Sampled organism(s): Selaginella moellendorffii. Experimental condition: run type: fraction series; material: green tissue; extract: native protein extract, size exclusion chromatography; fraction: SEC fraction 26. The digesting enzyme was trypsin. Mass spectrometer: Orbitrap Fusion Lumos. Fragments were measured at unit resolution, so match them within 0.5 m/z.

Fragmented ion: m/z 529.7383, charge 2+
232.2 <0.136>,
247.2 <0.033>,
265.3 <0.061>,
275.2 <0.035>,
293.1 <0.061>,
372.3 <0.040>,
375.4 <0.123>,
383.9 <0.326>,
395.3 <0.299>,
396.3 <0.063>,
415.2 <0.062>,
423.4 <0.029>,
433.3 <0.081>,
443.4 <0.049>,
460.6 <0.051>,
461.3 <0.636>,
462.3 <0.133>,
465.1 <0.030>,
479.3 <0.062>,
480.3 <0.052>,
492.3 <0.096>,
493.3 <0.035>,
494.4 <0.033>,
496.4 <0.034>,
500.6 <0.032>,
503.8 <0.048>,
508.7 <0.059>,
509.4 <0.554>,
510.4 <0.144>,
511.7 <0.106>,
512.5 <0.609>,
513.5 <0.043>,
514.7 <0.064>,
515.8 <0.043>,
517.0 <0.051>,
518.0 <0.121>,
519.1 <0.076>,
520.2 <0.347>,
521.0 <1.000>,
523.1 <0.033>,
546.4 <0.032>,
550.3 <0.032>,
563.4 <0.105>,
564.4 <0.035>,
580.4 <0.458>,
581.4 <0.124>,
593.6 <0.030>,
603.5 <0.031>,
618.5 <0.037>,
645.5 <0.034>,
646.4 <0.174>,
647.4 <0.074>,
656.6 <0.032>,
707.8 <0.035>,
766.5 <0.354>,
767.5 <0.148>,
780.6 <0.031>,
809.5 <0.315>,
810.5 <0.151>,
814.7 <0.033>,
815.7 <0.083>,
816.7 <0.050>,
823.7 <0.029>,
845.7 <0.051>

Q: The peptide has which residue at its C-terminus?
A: The residue is arginine (R).

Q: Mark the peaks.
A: 232.2 -> y2, 265.3 -> a2, 275.2 -> b2-H2O, 293.1 -> b2, 383.9 -> y6^2+, 395.3 -> y3, 396.3 -> y3 13C, 461.3 -> b3-H2O, 462.3 -> b3-H2O 13C, 479.3 -> b3, 492.3 -> y4-NH3, 493.3 -> y4-NH3 13C, 509.4 -> y4, 510.4 -> y4 13C, 521.0 -> precursor-H2O^2+, 550.3 -> b4, 563.4 -> y5-NH3, 564.4 -> y5-NH3 13C, 580.4 -> y5, 581.4 -> y5 13C, 646.4 -> b5-H2O, 766.5 -> y6, 767.5 -> y6 13C, 809.5 -> b6-H2O, 810.5 -> b6-H2O 13C

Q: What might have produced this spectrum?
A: EYWANYGR
Confidence: 99%
Also possible: none

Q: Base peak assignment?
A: The peak at m/z 521.0 is precursor-H2O^2+: the whole peptide after loss of water.

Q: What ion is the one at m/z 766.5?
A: Identity of m/z 766.5: y6 - the last 6 residues (WANYGR), charge 1+.